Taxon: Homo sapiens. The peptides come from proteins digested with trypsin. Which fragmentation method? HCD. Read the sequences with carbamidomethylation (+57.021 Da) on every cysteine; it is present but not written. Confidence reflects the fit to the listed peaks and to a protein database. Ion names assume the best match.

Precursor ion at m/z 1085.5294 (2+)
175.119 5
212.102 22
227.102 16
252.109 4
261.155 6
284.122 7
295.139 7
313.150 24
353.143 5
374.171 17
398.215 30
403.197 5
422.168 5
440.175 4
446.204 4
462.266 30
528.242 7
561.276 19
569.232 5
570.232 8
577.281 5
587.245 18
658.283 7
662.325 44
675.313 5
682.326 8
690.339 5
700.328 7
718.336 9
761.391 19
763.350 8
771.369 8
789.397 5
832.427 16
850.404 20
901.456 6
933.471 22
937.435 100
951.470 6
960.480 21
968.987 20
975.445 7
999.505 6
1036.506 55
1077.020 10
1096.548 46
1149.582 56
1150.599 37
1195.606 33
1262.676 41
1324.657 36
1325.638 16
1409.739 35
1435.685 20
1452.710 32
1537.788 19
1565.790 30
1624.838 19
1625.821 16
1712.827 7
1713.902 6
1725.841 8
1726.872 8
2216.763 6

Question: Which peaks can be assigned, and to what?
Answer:
m/z 261.155: y(2)
m/z 398.215: y(3)
m/z 561.276: y(4)
m/z 662.325: y(5)
m/z 761.391: y(6)
m/z 832.427: y(7)
m/z 933.471: y(8)
m/z 1096.548: y(9)
m/z 1195.606: y(10)
m/z 1324.657: y(11)
m/z 1452.710: y(12)
m/z 1565.790: y(13)
m/z 718.336: b(7)
m/z 975.445: b(9)
m/z 1435.685: y(12)-NH3
m/z 440.175: b(5)-H2O
m/z 587.245: b(6)-H2O
m/z 700.328: b(7)-H2O
m/z 690.339: a(7)
m/z 1077.020: p-NH3^2
m/z 284.122: internal GPE
m/z 374.171: internal PEF

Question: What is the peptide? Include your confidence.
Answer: SSGPEFLQEVYTAVTYHNK (99%)

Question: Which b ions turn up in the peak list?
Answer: b7 and b9.

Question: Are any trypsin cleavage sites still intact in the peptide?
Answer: No missed sites.